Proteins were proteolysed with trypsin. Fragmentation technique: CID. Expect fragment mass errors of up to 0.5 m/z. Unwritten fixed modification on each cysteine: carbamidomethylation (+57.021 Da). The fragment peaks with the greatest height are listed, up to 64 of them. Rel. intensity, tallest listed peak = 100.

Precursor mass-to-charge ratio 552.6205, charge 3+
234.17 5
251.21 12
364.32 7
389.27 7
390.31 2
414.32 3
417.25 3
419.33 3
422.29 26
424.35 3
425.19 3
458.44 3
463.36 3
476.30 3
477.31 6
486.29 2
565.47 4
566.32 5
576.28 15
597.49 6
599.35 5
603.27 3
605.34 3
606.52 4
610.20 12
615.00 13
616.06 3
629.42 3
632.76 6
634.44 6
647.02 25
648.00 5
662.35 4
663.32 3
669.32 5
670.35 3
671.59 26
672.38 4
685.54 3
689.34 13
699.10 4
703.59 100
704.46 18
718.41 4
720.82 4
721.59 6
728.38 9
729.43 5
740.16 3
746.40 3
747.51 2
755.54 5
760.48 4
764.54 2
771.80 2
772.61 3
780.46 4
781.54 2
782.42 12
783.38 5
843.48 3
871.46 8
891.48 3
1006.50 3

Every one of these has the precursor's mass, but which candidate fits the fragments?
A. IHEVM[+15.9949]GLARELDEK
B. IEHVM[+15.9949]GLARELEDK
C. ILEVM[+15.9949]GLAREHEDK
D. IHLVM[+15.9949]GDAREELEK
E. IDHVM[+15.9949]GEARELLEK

Chosen: D (IHLVM[+15.9949]GDAREELEK). Counting the matched b and y ions gives 4 for A, 2 for B, 4 for C, 12 for D and 6 for E.

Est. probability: 0.99
Fragment annotation: 251.21 b2+; 364.32 b3+; 389.27 y3+; 390.31 y3+ 13C; 463.36 b4+; 597.49 y10++; 634.44 b11++; 647.02 y11++; 703.59 y12++; 755.54 b13++; 782.42 b7+; 783.38 b7+ 13C